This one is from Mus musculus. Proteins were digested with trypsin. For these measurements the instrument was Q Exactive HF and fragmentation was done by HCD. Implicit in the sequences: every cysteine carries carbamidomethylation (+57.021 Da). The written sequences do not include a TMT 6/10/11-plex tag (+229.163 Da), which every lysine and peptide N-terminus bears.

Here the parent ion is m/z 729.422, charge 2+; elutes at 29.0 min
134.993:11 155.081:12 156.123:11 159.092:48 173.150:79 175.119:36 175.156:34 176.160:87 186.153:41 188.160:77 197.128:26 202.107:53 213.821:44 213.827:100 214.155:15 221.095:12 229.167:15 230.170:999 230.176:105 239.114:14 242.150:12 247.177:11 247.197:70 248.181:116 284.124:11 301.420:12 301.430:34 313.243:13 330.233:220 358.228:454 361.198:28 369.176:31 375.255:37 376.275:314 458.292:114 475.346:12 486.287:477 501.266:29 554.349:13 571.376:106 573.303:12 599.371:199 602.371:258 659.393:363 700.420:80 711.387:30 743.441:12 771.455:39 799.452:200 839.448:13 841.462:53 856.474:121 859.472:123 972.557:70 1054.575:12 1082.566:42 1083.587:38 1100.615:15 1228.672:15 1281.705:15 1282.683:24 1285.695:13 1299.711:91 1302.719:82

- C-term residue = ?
  That is lysine (K).

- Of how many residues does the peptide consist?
  It has 9 residues.

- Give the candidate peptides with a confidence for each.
  QQLEAGPEK (prob. 99%)

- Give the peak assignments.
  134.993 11 ?
155.081 12 internal-GP
156.123 11 ?
159.092 48 ?
173.150 79 ?
175.119 36 ?
175.156 34 ?
176.160 87 ?
186.153 41 ?
188.160 77 ?
197.128 26 ?
202.107 53 ?
213.821 44 ?
213.827 100 ?
214.155 15 internal-QL-CO
221.095 12 ?
229.167 15 ?
230.170 999 cleaved tag
230.176 105 ?
239.114 14 ?
242.150 12 internal-QL
247.177 11 ?
247.197 70 ?
248.181 116 ?
284.124 11 internal-GPE
301.420 12 ?
301.430 34 ?
313.243 13 ?
330.233 220 a1
358.228 454 b1
361.198 28 ?
369.176 31 ?
375.255 37 ?
376.275 314 y1
458.292 114 a2
475.346 12 ?
486.287 477 b2
501.266 29 ?
554.349 13 ?
571.376 106 a3
573.303 12 ?
599.371 199 b3
602.371 258 y3
659.393 363 y4
700.420 80 ?
711.387 30 b4-NH3
743.441 12 ?
771.455 39 a5
799.452 200 b5
839.448 13 b6-NH3
841.462 53 y6-H2O
856.474 121 b6
859.472 123 y6
972.557 70 y7
1054.575 12 a8
1082.566 42 b8
1083.587 38 y8-NH3
1100.615 15 y8
1228.672 15 ?
1281.705 15 ?
1282.683 24 ?
1285.695 13 ?
1299.711 91 ?
1302.719 82 ?